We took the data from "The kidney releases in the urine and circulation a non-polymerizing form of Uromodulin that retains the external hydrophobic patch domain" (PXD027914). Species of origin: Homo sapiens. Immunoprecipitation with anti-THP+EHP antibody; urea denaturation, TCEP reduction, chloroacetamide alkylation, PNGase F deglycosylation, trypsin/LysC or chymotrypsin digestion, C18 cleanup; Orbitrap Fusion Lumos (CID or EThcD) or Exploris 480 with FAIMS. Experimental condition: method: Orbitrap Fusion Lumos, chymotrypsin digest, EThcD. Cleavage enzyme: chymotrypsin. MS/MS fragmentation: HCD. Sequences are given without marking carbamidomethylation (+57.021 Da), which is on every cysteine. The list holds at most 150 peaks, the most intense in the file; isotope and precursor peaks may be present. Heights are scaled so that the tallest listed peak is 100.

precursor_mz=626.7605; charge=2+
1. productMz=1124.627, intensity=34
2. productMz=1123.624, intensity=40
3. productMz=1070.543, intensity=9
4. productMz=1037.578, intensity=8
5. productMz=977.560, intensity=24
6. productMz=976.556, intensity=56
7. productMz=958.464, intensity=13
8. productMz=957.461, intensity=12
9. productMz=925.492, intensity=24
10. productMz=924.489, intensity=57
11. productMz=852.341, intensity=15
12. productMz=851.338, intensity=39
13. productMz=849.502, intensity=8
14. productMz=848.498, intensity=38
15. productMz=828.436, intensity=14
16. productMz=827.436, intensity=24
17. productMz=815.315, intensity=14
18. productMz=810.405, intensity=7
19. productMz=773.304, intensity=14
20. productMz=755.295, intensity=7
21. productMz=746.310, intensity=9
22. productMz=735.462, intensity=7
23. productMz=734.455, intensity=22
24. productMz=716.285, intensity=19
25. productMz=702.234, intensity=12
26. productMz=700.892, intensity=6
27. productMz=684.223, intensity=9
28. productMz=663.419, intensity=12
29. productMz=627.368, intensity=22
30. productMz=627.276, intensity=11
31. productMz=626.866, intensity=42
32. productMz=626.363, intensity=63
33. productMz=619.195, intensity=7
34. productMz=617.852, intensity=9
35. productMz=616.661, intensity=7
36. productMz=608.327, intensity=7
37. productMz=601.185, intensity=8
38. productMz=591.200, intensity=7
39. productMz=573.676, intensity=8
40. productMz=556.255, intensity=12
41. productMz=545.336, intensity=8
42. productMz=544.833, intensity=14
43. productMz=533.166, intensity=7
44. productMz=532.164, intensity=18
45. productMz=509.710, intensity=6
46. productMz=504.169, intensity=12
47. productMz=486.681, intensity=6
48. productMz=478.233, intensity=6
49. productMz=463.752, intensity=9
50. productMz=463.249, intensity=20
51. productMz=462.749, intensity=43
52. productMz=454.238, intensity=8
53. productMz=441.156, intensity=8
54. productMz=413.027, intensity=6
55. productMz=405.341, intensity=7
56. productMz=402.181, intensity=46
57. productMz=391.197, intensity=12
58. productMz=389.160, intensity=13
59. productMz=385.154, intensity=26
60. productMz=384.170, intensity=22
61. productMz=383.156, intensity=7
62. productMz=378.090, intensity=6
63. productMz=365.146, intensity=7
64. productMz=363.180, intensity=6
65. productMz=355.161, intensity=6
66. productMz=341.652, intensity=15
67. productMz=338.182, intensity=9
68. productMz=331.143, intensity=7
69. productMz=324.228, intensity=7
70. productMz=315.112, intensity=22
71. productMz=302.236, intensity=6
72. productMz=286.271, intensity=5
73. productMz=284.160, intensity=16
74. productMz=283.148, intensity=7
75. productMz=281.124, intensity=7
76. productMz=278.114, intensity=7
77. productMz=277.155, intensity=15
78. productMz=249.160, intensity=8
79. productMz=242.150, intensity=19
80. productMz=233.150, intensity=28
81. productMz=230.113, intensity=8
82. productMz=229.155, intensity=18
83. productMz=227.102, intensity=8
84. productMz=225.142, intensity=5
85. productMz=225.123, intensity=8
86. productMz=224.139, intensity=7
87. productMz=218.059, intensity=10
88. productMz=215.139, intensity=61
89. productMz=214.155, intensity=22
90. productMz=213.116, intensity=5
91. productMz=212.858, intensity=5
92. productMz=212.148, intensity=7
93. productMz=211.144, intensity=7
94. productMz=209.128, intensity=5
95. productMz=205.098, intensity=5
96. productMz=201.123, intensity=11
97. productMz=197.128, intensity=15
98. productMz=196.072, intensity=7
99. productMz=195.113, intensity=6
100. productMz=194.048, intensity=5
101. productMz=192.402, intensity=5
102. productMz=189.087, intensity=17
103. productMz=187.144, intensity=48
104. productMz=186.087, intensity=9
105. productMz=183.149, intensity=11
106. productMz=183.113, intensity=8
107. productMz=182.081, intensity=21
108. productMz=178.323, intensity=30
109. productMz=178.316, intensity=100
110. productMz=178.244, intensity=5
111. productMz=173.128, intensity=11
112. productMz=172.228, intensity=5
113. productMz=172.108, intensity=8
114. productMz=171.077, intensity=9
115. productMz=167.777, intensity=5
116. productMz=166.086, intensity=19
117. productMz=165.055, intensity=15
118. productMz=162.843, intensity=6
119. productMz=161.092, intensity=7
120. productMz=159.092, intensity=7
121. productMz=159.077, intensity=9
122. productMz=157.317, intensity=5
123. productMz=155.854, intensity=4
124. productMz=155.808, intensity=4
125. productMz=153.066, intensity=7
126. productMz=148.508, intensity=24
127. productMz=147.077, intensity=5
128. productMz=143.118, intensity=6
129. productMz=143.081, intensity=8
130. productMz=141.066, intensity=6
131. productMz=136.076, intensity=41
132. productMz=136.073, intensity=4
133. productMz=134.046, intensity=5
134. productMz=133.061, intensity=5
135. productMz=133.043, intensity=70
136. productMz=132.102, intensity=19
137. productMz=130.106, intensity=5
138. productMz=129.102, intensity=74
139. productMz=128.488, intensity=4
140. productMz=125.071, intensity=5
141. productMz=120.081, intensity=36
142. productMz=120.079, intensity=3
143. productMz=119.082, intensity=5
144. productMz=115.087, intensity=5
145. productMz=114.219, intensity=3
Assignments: 132.102 y1 | 133.043 imm(C(cam)) | 134.046 imm(C(cam)) M+1 | 214.155 a2 | 215.139 y2-18 | 224.139 b2-18 | 225.123 b2-17 | 233.150 y2 | 242.150 b2 | 315.112 CPG internal | 378.090 CGC internal | 384.170 b3-18 | 385.154 b3-17 | 402.181 b3 | 532.164 PGCGC internal | 533.166 PGCGC internal M+1 | 556.255 b5 | 619.195 PGCGCS internal | 716.285 b6 | 755.295 b7-18 | 773.304 b7 | 851.338 y8 | 852.341 y8 M+1
Assignment: QLCPGCGCSTL (99%)
PTMs: only the fixed ones; Molecular formula: C48H81N15O18S3; Calculated mass: 1251.5046 Da; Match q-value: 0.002; Species: Homo sapiens; Precursor neutral mass: 1251.506 Da; Order taken from the database: Q1-L2, P4-G5, C8-S9